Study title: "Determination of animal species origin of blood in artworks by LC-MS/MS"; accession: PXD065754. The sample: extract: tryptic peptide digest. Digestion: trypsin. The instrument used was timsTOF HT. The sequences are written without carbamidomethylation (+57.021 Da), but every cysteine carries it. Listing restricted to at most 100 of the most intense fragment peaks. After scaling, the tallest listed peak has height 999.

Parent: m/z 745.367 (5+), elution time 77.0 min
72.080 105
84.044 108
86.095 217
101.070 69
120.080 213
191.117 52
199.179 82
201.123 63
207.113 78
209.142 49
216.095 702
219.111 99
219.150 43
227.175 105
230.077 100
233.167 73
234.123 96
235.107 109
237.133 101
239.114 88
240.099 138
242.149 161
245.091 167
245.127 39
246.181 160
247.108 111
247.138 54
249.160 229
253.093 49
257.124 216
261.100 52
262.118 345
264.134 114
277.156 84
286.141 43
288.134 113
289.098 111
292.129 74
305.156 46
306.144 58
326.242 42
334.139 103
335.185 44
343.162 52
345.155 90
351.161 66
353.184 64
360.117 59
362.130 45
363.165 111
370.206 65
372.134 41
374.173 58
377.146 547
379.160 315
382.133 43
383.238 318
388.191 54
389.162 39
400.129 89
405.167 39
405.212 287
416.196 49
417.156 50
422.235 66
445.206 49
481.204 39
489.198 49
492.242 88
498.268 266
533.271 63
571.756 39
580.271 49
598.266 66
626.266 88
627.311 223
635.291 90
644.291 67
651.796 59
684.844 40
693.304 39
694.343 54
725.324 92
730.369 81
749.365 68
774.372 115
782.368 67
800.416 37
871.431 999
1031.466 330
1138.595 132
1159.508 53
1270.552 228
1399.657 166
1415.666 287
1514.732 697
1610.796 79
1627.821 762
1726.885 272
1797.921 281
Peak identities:
246.181 y_2 +VK
383.238 y_3 +H
498.268 y_4 +D
627.311 y_5 +E
774.372 y_6 +F
871.431 y_7 +P
1031.466 y_8 +C
1159.508 y_9 +Q
580.271 y_9 2+
644.291 y_10 2+ +Q
782.368 y_12 2+ +YL
262.118 b_2 +FN
377.146 b_3 +D
651.796 b_11 2+
1415.666 b_12 +L
1514.732 b_13 +V
1627.821 b_14 +L
1726.885 b_15 +V
1797.921 b_16 +A
305.156 y_5-H2O 2+
571.756 y_9-NH3 2+
1270.552 y_10-NH3
635.291 y_10-H2O 2+
245.091 b_2-NH3
360.117 b_3-NH3
749.365 b_13-NH3 2+
1610.796 b_14-NH3
234.123 a_2
191.117 internal AF-CO
207.113 internal FS-CO
219.111 internal AF
230.077 internal ND
235.107 internal FS
237.133 internal HV
242.149 internal LQ
245.127 internal PF
249.160 internal YL-CO
253.093 internal DH
257.124 internal QQ
261.100 internal QC-CO
264.134 internal QY-CO
277.156 internal YL
286.141 internal DLG
288.134 internal AFS-H2O
289.098 internal QC
292.129 internal QY
306.144 internal AFS
326.242 internal LVL
343.162 internal NDL
345.155 internal FSQ-H2O
363.165 internal FSQ
370.206 internal LQQ
374.173 internal PFE
379.160 internal SQY
382.133 internal EDH
405.212 internal QYL
417.156 internal QQC
481.204 internal EDHV
489.198 internal PFED
492.242 internal SQYL
533.271 internal QYLQ
725.324 internal PFEDHV
72.080 immonium V
84.044 immonium E-H2O
86.095 immonium L/I
101.070 immonium Q
120.080 immonium F
First choice: FNDLGEEHFRGLVLVAFSQYLQQCPFEDHVK
Probability: 0.99
Could also be: none found
Mods: only the fixed ones
Molecular formula: C170H248N44O49S
Calculated monoisotopic mass: 3721.7988 Da
Intensity explained: 79%
From protein: Albumin (ALB, P49064)
Taxon: Felis catus
Order not fixed by the main ion series: F1-N2, L4-G11, F17-Q19, Y20-L21, V30-K31